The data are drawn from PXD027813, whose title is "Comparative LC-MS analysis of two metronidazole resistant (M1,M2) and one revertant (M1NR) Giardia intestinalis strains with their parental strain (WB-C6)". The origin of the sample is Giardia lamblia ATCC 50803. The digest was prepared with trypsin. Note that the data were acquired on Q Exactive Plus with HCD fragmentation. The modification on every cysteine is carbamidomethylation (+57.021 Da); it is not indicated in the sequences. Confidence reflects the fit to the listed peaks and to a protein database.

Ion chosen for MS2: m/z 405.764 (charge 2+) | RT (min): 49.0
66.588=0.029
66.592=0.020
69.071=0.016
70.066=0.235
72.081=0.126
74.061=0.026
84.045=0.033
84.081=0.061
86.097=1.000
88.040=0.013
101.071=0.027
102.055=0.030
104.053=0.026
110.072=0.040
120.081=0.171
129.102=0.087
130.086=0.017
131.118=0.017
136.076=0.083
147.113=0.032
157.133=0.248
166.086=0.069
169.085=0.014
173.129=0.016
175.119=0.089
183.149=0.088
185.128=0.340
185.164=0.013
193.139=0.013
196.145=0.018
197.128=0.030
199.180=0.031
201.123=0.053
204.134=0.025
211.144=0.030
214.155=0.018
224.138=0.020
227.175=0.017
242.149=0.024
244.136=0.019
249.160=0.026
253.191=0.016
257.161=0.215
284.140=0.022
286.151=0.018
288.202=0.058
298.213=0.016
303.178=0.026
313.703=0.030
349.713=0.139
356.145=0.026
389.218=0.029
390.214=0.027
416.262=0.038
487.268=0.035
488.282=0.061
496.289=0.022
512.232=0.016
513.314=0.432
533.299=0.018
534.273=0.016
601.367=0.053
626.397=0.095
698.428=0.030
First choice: ALLPIQR 80%; ALIPLQR 15%
Fragment assignments, taking the likeliest candidate: immonium P 70.066, immonium Q-NH3 84.045, immonium L/I 86.097, immonium Q 101.071, a2 157.133, y1 175.119, LP-CO internal 183.149, b2 185.128, LL-CO internal 199.180, LP internal 211.144, IQ-CO internal 214.155, LL internal 227.175, IQ internal 242.149, y4++ 257.161, y2-NH3 286.151, b3 298.213, y2 303.178, y5++ 313.703, y3 416.262, y4-NH3 496.289, y4 513.314, y5 626.397